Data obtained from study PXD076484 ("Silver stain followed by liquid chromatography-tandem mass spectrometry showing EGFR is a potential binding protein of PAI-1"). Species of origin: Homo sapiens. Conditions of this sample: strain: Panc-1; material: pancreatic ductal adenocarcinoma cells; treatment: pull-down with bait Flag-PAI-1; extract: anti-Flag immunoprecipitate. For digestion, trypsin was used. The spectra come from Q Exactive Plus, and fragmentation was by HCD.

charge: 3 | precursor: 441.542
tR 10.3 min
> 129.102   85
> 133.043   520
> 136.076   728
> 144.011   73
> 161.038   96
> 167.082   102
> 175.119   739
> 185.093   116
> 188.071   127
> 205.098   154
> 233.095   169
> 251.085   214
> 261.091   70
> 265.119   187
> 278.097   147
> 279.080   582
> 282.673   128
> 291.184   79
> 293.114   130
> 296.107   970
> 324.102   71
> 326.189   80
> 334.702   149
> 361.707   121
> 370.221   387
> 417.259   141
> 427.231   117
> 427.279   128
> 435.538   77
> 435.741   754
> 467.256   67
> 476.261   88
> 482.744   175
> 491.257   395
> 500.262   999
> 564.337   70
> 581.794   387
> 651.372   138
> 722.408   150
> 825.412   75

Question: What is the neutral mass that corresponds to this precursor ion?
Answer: Evaluating 3 × (m/z − 1.00728) gives 1321.604 Da.

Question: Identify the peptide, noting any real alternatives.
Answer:
1) C[Carbamidomethyl]YEMASHLRR	high, 99%

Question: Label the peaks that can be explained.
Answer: a1+ = 133.043 | imm Y = 136.076 | y1+ = 175.119 | internal EM-CO = 233.095 | internal EM = 261.091 | internal YE-CO = 265.119 | y4-NH3++ = 282.673 | y4++ = 291.184 | internal YE = 293.114 | a2+ = 296.107 | b2+ = 324.102 | y5-NH3++ = 326.189 | y5++ = 334.702 | y6-NH3++ = 361.707 | y6++ = 370.221 | y7-NH3++ = 427.231 | y3-NH3+ = 427.279 | prec-H2O+++ = 435.538 | y7++ = 435.741 | y8-H2O++ = 491.257 | y8++ = 500.262 | y4-NH3+ = 564.337 | y9++ = 581.794 | y5-NH3+ = 651.372 | y6-NH3+ = 722.408

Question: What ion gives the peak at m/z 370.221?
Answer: The peak at m/z 370.221 comes from y6++, that is, the last 6 residues (ASHLRR), charge 2+.

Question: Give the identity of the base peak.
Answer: mz=500.262; ion=y8++; description=the last 8 residues (EMASHLRR), charge 2+

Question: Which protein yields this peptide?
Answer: Profilin-1 (PFN1, P07737), residues 128 to 137.

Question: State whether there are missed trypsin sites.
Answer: Cleavage did not occur after R9; the total is 1.